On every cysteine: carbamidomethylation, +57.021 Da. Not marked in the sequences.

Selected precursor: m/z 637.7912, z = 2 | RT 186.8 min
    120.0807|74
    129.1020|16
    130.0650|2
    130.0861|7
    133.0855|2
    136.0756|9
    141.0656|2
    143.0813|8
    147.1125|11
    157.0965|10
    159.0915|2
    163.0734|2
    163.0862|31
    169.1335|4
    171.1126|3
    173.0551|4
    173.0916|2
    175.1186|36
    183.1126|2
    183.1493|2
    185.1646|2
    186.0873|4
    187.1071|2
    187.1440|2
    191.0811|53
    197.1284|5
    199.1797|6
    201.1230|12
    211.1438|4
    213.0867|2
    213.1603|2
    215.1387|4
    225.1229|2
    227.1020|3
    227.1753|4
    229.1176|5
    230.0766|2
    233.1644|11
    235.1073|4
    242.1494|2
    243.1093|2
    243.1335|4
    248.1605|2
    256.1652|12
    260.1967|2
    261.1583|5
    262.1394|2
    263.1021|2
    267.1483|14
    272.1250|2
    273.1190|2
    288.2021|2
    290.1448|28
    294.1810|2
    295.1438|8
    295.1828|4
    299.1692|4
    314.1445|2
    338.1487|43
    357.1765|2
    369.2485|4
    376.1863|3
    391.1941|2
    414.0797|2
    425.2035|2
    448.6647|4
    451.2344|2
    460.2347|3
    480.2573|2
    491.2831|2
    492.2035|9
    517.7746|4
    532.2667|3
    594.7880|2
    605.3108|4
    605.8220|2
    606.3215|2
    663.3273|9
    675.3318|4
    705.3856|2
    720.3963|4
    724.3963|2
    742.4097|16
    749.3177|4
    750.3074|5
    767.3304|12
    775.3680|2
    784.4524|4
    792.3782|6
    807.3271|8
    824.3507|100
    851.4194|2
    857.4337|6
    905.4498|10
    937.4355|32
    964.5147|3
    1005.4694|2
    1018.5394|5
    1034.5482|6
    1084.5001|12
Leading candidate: [+43.0058]-FFIGQFSDDR
Conf.: confident
PTMs: carbamylation on the N-terminus
Chemical formula: C58H79N15O18
Calculated mass: 1273.5728 Da
Mass error: -3.8 ppm
Source protein: DNA mismatch repair protein Msh6 (MSH6, P52701)
Residues: 568-577
Species: Homo sapiens
Residues the ladder does not order: Q5-F6, S7-D8
Explained peaks: [(120.0807, "imm F"), (163.0862, "a1"), (171.1126, "internal IG"), (175.1186, "y1"), (186.0873, "internal GQ"), (191.0811, "b1"), (233.1644, "internal FI-CO"), (235.1073, "internal FS"), (261.1583, "internal FI"), (273.1190, "y2-NH3"), (290.1448, "y2"), (299.1692, "internal IGQ"), (338.1487, "b2"), (451.2344, "b3"), (492.2035, "y4"), (749.3177, "y6-H2O"), (750.3074, "y6-NH3"), (767.3304, "y6"), (807.3271, "y7-NH3"), (824.3507, "y7"), (937.4355, "y8"), (1084.5001, "y9")]

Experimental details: Species: Homo sapiens. Experimental condition: run type: fraction series; strain: HEK293; material: cells; dose: 250 µg peptide; fraction: 01. Protease: trypsin. Ions fragmented via HCD.